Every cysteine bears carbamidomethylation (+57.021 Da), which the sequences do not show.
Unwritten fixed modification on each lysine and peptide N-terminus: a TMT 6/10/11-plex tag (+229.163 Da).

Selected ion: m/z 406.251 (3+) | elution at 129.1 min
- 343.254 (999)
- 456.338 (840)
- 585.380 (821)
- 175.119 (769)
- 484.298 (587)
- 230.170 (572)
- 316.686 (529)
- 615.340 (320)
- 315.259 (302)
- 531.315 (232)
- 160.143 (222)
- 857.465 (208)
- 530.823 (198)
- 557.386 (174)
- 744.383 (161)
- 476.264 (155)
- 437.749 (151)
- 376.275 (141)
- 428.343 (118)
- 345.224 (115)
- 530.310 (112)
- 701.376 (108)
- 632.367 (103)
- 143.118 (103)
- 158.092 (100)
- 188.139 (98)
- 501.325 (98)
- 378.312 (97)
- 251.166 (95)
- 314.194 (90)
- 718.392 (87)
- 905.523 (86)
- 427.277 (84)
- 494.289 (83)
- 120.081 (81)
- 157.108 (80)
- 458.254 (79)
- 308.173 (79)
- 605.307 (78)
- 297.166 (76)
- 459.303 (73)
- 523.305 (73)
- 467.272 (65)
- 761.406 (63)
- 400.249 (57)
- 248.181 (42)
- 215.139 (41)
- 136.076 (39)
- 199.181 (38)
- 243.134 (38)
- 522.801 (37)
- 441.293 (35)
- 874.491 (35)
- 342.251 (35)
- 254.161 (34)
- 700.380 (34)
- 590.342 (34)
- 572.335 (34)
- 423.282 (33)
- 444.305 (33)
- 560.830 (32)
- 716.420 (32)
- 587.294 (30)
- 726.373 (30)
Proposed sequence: LLEMGLRR (confidence 0.99)
Modifications: only the fixed ones
Elemental formula: C50[13C]4H98N15[15N]O13S
Bond coverage: 6 of 7
Precursor neutral mass: 1215.731 Da
Order not fixed by the main ion series: L6-R7
Fragment annotation:
ion	m/z
y1	175.119
y3	444.305
y4	501.325
y4++	251.166
y5	632.367
y5++	316.686
y6	761.406
y7	874.491
y7++	437.749
b1	343.254
b2	456.338
b3	585.380
b4	716.420
y1-H2O	157.108
y1-NH3	158.092
y2-NH3	314.194
y3-NH3	427.277
y4-NH3	484.298
y5-NH3	615.340
y5-NH3++	308.173
y6-NH3	744.383
y7-NH3	857.465
a1	315.259
a2	428.343
a3	557.386
prec-H2O+++	400.249
int(LE-CO)	215.139
int(LE)	243.134
int(MGLR)	458.254
intact tag	230.170

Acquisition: The material is from Homo sapiens. The sample: material: lung tissue; clinical group: never-smoker lung adenocarcinoma without EGFR or ALK alteration; extract: tryptic peptides, high-pH reversed-phase fraction, global proteome; fraction: 21. The sample was digested using trypsin. Which instrument and fragmentation? Q Exactive and HCD.